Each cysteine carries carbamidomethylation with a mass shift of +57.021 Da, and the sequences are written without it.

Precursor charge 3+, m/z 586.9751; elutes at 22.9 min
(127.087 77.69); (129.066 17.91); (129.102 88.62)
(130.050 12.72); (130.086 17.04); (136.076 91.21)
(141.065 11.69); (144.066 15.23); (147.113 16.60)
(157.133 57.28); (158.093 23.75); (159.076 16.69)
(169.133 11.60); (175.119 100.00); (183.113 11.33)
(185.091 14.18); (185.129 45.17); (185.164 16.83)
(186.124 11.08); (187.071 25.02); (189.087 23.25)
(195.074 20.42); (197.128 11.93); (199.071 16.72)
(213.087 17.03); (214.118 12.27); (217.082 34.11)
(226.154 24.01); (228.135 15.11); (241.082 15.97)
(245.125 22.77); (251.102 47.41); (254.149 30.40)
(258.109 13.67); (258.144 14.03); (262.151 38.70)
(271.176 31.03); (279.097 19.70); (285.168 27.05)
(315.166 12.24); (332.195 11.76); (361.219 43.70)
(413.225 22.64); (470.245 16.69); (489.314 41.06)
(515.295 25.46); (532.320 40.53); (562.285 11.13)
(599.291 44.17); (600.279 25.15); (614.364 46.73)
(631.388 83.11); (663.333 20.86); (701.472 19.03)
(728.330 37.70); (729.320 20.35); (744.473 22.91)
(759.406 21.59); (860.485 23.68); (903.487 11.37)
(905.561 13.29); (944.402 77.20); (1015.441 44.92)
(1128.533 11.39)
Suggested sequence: RQQGEETDAIVK(+43.01)VSR [high, 90%]
Modified residues: carbamylation on K12
Elemental formula: C71H123N25O27
Calculated monoisotopic mass: 1757.9020 Da
Error: +0.8 ppm
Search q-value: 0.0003
Residues whose order the peaks leave open: R1-Q2, T7-D8
Identified fragments: 175.119: y1 | 262.151: y2 | 361.219: y3 | 532.320: y4 | 631.388: y5 | 744.473: y6 | 285.168: b2 | 413.225: b3 | 470.245: b4 | 599.291: b5 | 728.330: b6 | 944.402: b8 | 1015.441: b9 | 1128.533: b10 | 158.093: y1-NH3 | 245.125: y2-NH3 | 515.295: y4-NH3 | 614.364: y5-NH3

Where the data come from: The sample was digested using trypsin. Acquired with HCD fragmentation.